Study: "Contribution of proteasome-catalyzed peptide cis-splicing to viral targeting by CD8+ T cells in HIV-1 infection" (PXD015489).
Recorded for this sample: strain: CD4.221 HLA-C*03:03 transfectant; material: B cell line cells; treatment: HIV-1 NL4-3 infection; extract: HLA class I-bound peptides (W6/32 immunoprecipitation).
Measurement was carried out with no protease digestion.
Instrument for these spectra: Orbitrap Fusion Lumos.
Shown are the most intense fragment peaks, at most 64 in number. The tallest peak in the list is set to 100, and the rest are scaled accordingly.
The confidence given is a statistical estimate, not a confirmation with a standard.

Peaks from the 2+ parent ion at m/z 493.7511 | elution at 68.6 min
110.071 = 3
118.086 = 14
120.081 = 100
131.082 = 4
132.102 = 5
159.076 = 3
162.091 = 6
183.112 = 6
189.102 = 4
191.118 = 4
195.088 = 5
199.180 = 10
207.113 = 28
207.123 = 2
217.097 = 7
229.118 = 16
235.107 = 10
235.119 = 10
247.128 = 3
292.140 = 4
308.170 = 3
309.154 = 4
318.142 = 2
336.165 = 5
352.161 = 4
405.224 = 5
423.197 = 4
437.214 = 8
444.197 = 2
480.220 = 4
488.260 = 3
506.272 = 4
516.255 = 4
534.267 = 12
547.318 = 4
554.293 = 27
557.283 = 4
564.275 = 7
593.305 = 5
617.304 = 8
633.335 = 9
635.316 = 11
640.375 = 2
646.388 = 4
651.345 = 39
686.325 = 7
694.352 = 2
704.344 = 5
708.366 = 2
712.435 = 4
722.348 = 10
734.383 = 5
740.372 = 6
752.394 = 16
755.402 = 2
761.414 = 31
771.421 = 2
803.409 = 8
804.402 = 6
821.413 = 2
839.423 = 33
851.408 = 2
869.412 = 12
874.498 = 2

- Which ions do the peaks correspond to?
  118.086 is y1+; 247.128 is y2+; 554.293 is y5+; 651.345 is y6+; 752.394 is y7+; 839.423 is y8+; 235.107 is b2+; 740.372 is b7+; 869.412 is b8+; 229.118 is y2-H2O+; 633.335 is y6-H2O+; 734.383 is y7-H2O+; 821.413 is y8-H2O+; 217.097 is b2-H2O+; 318.142 is b3-H2O+; 851.408 is b8-H2O+; 207.113 is a2+; 195.088 is internal-HG; 207.123 is internal-PH-CO; 235.119 is internal-PH; 292.140 is internal-PHG; 308.170 is internal-HGL; 336.165 is internal-TPH; 405.224 is internal-PHGL; 423.197 is internal-STPH; 437.214 is internal-HGLE; 534.267 is internal-PHGLE; 110.071 is immonium H; 120.081 is immonium F

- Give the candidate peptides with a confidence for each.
  - FSTPHGLEV: 99%

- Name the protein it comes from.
  Zinc finger protein Gfi-1b (GFI1B, Q5VTD9), residues 172 to 180; number of other genes with the same peptide: 1.

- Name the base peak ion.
  m/z: 120.081 | Ion: immonium F | Description: the immonium ion of phenylalanine

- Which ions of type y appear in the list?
  y1, y2, y5, y6, y7 and y8.